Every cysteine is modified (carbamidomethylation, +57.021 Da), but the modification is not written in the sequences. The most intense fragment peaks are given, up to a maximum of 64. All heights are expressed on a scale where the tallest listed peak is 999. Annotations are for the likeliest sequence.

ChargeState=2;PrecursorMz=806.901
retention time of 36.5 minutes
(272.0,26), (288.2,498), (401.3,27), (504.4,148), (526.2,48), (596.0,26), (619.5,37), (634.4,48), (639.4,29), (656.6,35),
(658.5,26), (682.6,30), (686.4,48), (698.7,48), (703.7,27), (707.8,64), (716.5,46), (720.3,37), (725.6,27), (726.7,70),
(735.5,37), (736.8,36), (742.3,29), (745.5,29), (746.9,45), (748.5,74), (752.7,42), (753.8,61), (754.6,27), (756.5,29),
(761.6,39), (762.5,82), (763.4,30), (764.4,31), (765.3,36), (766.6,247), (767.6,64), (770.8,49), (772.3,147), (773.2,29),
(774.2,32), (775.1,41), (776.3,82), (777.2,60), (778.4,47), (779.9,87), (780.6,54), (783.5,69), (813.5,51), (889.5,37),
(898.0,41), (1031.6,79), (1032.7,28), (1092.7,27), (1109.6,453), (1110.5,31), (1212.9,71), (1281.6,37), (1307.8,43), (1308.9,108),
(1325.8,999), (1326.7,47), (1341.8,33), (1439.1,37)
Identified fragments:
  288.2 y2+ +IR
  504.4 y4+ +TD
  619.5 y5+ +D
  716.5 y6+ +P
  813.5 y7+ +P
  1212.9 y11+
  1341.8 y12+ +E
  401.3 b3+ +RDE
  686.4 b6+ +ATL
  1109.6 b10+
  1325.8 b12+ +TD
  783.5 b7-NH3+
  1092.7 b10-NH3+
  1307.8 b12-H2O+
  1308.9 b12-NH3+
  658.5 a6+
  1110.5 b10+ isotope
  1326.7 b12+ isotope
Best match: RDEATLNPPDTDIR
ID confidence: 99%
Also possible: none found
Modifications: none; Chemical formula: C66H109N21O26; Bonds covered: 8 of 13; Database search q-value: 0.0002; Residues the ladder does not order: R1-D2, A4-L6, T11-D12, I13-R14

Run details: Digest: trypsin. The fragment scans are low resolution (about ±0.5 m/z).